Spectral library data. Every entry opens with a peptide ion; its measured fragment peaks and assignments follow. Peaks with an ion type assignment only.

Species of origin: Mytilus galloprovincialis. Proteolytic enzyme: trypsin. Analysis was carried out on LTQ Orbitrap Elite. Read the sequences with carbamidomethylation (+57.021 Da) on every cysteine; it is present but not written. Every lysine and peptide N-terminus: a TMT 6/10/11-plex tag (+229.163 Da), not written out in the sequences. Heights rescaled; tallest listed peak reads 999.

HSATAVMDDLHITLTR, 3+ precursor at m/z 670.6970
m/z:104.053 y:69 label:Imm-M
m/z:110.072 y:999 label:Imm-H
m/z:158.093 y:77 label:y1-NH3
m/z:175.120 y:265 label:y1
m/z:187.145 y:99 label:IT-CO internal
m/z:197.130 y:53 label:IT-H2O internal
m/z:215.141 y:88 label:IT internal
m/z:223.157 y:298 label:LH-CO internal
m/z:230.172 y:730 label:whole tag
m/z:251.152 y:247 label:LH internal
m/z:259.142 y:196 label:y2-NH3
m/z:276.169 y:53 label:y2
m/z:339.236 y:85 label:a1
m/z:352.200 y:49 label:HIT internal
m/z:362.104 y:101 label:MDD internal
m/z:366.179 y:75 label:DLH internal
m/z:367.231 y:259 label:b1
m/z:370.727 y:64 label:y6++
m/z:389.253 y:84 label:y3
m/z:454.264 y:359 label:b2
m/z:490.302 y:481 label:y4
m/z:497.307 y:174 label:a3
m/z:525.302 y:353 label:b3
m/z:598.357 y:58 label:a4
m/z:603.386 y:543 label:y5
m/z:608.340 y:593 label:b4-H2O
m/z:626.350 y:606 label:b4
m/z:679.377 y:213 label:b5-H2O
m/z:697.388 y:736 label:b5
m/z:740.446 y:307 label:y6
m/z:768.462 y:51 label:a6
m/z:796.457 y:191 label:b6
m/z:853.529 y:166 label:y7
m/z:968.556 y:90 label:y8
m/z:1083.580 y:101 label:y9
m/z:1157.553 y:253 label:b9
m/z:1214.632 y:117 label:y10
Match probability: 99%

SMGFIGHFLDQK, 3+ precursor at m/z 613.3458
m/z:110.072 y:999 label:Imm-H
m/z:120.081 y:228 label:Imm-F
m/z:167.094 y:148 label:GH-CO internal
m/z:195.089 y:71 label:GH internal
m/z:230.172 y:361 label:whole tag
m/z:257.141 y:57 label:HF-CO internal
m/z:285.136 y:34 label:HF internal
m/z:289.208 y:18 label:a1
m/z:317.204 y:86 label:b1
m/z:342.158 y:23 label:GHF internal
m/z:376.278 y:167 label:y1
m/z:420.249 y:23 label:a2
m/z:448.246 y:81 label:b2
m/z:487.309 y:75 label:y2-NH3
m/z:504.337 y:200 label:y2
m/z:505.267 y:300 label:b3
m/z:619.365 y:217 label:y3
m/z:624.341 y:342 label:a4
m/z:652.336 y:654 label:b4
m/z:732.451 y:165 label:y4
m/z:737.427 y:110 label:a5
m/z:765.421 y:278 label:b5
m/z:822.443 y:619 label:b6
m/z:879.518 y:107 label:y5
Match probability: 99%

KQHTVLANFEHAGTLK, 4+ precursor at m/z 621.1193
m/z:102.055 y:46 label:Imm-E
m/z:110.071 y:888 label:Imm-H
m/z:120.081 y:270 label:Imm-F
m/z:181.109 y:60 label:HA-CO internal
m/z:209.103 y:97 label:HA internal
m/z:230.170 y:292 label:whole tag
m/z:249.098 y:37 label:EH-H2O internal
m/z:267.109 y:51 label:EH internal
m/z:376.276 y:249 label:y1
m/z:489.359 y:140 label:y2
m/z:559.432 y:45 label:a1
m/z:587.429 y:64 label:b1
m/z:590.407 y:112 label:y3
m/z:629.417 y:33 label:y4-H2O
m/z:647.429 y:550 label:y4
m/z:715.489 y:99 label:b2
m/z:718.466 y:473 label:y5
m/z:805.458 y:25 label:b10-NH3++
m/z:824.550 y:154 label:a3
m/z:852.544 y:253 label:b3
m/z:855.524 y:124 label:y6
m/z:925.598 y:158 label:a4
m/z:935.581 y:80 label:b4-H2O
m/z:953.596 y:618 label:b4
m/z:1024.667 y:296 label:a5
m/z:1034.652 y:103 label:b5-H2O
m/z:1052.658 y:774 label:b5
m/z:1137.751 y:153 label:a6
m/z:1165.736 y:662 label:b6
m/z:1208.785 y:50 label:a7
m/z:1236.782 y:591 label:b7
m/z:1322.831 y:149 label:a8
m/z:1332.809 y:79 label:b8-H2O
m/z:1350.819 y:999 label:b8
m/z:1469.900 y:153 label:a9
m/z:1497.892 y:195 label:b9
m/z:1626.937 y:164 label:b10
Match probability: 99%